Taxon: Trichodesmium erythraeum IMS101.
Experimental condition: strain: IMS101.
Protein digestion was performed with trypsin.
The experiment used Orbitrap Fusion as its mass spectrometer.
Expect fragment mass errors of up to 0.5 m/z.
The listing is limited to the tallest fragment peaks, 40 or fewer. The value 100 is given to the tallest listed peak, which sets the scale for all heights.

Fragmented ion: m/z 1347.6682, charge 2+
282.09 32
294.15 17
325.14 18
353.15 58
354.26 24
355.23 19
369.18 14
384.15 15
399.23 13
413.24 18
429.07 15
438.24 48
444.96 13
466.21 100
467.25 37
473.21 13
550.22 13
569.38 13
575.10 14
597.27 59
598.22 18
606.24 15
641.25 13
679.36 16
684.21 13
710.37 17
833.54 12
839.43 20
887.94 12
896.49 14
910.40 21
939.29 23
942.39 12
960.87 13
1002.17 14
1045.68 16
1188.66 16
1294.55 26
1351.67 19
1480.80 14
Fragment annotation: {"b5": 466.21, "b6": 597.27, "b4": 353.15, "a5": 438.24, "b5 isotope": 467.25, "b3": 282.09, "b9": 910.40, "b8": 839.43, "a4": 325.14, "b6 isotope": 598.22, "y2": 294.15, "b7": 710.37, "y12++": 679.36}
Best match: [Gln->pyro-Glu]-QVAAIMLEALQGEGGIRPGDM[Oxidation]TYFK (good, 90%)
Modifications: cyclisation to pyroglutamate on the N-terminus and oxidation on M21
Theoretical neutral mass: 2693.3193 Da
Mass error: +0.9 ppm
Bond coverage: 9 of 24
Protein match: Acetylornithine aminotransferase (argD, Q111I1)
Residues: 204-228
Taxon: Trichodesmium erythraeum
Order not shown by the fragments: Q1-A3, L10-E13, G14-Y23, F24-K25